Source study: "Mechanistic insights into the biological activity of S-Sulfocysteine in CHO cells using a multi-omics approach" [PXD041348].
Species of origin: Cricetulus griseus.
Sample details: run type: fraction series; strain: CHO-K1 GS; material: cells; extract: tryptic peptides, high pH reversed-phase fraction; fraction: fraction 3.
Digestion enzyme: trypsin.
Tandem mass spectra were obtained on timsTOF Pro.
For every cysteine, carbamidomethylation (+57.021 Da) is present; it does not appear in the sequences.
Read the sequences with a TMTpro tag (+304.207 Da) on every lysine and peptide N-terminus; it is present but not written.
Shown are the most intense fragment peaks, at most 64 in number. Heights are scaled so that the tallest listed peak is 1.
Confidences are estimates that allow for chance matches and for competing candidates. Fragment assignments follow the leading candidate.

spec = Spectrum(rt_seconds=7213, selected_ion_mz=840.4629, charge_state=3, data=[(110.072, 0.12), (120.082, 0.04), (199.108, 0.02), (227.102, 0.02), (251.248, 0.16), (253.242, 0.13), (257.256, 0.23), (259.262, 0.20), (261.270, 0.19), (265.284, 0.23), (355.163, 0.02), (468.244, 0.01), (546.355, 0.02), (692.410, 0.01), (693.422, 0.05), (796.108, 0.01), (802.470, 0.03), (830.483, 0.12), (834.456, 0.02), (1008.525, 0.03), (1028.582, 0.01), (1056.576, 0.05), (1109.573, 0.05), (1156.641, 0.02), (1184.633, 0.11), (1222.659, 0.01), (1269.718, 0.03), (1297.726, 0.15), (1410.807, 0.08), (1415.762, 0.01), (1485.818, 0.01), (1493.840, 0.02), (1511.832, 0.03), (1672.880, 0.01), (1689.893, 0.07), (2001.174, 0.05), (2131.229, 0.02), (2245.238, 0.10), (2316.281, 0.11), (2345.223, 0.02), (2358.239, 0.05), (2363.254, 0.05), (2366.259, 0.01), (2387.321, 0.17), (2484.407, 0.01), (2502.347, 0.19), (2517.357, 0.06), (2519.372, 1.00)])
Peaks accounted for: 110.072: immonium H; 120.082: immonium F; 355.163: PEQ internal; 468.244: PEQL internal; 546.355: b2+; 693.422: b3+; 830.483: b4+; 834.456: p-H2O+++; 1008.525: y7+; 1028.582: a6+; 1056.576: b6+; 1109.573: y8+; 1156.641: a7+; 1184.633: b7+; 1222.659: y9+; 1269.718: a8+; 1297.726: b8+; 1410.807: b9+; 1493.840: b10-H2O+; 1672.880: y13-NH3+; 1689.893: y13+; 2001.174: b12+; 2245.238: b14+; 2316.281: b15+; 2387.321: b16+; 2519.372: p+
Putative peptide: QLFHPEQLITGKEDAAN
Confidence in the match: firm, 99%
Other contenders: n/a
Monoisotopic mass: 2518.3677 Da | Bonds covered: 12 of 16 | Neutral mass: 2518.367 Da | Peptide ends: one end was not made by the enzyme | Stretches of unproven order: Q1-L2, P5-E6, G11-K12, E13-D14